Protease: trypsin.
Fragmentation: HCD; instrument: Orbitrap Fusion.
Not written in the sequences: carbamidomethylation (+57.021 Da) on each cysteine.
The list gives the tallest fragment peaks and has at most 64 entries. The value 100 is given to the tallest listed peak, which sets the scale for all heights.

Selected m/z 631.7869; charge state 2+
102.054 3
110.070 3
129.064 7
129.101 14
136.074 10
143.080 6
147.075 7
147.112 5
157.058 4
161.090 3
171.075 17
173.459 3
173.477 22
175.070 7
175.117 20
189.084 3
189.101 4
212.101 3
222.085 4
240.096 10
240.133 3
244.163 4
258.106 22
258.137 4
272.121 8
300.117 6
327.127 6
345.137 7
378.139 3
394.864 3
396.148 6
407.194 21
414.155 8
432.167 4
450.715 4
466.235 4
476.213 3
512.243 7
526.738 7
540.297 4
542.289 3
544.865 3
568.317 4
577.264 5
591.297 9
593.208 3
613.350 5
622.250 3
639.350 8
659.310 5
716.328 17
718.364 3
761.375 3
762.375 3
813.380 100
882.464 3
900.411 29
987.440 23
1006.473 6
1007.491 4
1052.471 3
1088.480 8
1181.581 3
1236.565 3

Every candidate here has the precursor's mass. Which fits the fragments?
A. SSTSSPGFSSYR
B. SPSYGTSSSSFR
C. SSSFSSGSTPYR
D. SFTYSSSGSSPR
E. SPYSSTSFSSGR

A, peptide SSTSSPGFSSYR. In terms of matched b and y ions, the counts are 10 for A, 2 for B, 3 for C, 1 for D and 1 for E.

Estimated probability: 99%
Fragment annotation:
- immonium Y, 136.074
- a2, 147.075
- b2-H2O, 157.058
- ST-CO internal, 161.090
- ST-H2O internal, 171.075
- b2, 175.070
- y1, 175.117
- ST internal, 189.084
- b3-H2O, 258.106
- SSP internal, 272.121
- b4-H2O, 345.137
- y7++, 407.194
- b5-H2O, 432.167
- y4, 512.243
- y5, 659.310
- y6, 716.328
- y7, 813.380
- y8, 900.411
- y9, 987.440
- y10, 1088.480